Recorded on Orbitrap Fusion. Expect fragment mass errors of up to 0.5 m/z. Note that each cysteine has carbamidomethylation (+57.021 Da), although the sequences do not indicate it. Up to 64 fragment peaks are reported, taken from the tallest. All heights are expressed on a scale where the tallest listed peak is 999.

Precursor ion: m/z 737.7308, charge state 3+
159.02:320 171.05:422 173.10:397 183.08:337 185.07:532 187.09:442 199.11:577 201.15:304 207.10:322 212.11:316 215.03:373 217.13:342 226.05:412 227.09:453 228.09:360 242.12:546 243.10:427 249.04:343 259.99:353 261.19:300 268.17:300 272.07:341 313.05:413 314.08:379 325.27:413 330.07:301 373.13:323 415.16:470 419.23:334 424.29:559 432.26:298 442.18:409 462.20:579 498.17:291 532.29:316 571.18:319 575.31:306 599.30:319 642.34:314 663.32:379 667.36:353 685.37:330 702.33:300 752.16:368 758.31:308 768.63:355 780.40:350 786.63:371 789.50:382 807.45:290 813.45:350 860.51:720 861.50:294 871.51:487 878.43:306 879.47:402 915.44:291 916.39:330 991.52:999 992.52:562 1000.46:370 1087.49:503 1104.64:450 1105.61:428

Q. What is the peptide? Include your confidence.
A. QNSFVAEAM[Oxidation]LLMATILHLGK[Label:13C(6)15N(2)], 98%

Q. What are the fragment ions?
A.
m/z 212.11: y2
m/z 215.03: a2
m/z 325.27: y3
m/z 330.07: b3
m/z 462.20: y4
m/z 498.17: b9++
m/z 575.31: y5
m/z 789.50: y7
m/z 860.51: y8
m/z 861.50: y8 iso1
m/z 991.52: y9
m/z 992.52: y9 iso1
m/z 1000.46: b18++
m/z 1104.64: y10